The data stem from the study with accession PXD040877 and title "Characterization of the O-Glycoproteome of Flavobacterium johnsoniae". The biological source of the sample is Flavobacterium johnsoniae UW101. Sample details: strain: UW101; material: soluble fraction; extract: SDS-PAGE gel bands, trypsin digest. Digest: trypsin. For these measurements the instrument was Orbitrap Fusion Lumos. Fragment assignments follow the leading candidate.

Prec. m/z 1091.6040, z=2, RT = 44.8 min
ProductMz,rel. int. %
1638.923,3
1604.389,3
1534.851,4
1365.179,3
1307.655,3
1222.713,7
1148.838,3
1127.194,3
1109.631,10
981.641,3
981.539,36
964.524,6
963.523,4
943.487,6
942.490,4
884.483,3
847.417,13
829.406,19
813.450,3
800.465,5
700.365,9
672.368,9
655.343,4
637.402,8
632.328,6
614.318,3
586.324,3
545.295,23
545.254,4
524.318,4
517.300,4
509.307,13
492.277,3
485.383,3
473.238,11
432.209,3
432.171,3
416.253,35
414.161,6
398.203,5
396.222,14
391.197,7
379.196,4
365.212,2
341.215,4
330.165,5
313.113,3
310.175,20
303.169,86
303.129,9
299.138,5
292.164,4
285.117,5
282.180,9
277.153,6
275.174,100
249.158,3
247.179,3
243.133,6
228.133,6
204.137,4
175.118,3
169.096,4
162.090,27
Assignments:
310.175: y2 +YK
473.238: y3 +Y
586.324: y4 +L
700.365: y5 +N
813.450: y6 +I
884.483: y7 +A
981.539: y8 +P
1109.631: y9 +K
1222.713: y10 +L
303.169: b2 +(+26)-IY
416.253: b3 +L
545.295: b4 +E
632.328: b5 +S
847.417: b7 +NT
292.164: y2-H2O
614.318: b5-H2O
829.406: b7-H2O
942.490: b8-H2O
275.174: a2
517.300: a4
169.096: int. PA
228.133: int. IN
243.133: int. LE
249.158: int. YL-CO
277.153: int. YL
282.180: int. PAI
285.117: int. SNT-H2O
303.129: int. SNT
330.165: int. LES
341.215: int. INL
391.197: int. NLY
396.222: int. PAIN
432.171: int. ESNT
509.307: int. PAINL
672.368: int. PAINLY
Putative peptide: (+26)-IYLESNTILKPAINLYYK
Assignment confidence: 0.90
Mass error: -6.9 ppm; Matched intensity: 79%; Protein's organism: Flavobacterium johnsoniae; Observed mass: 2181.193 Da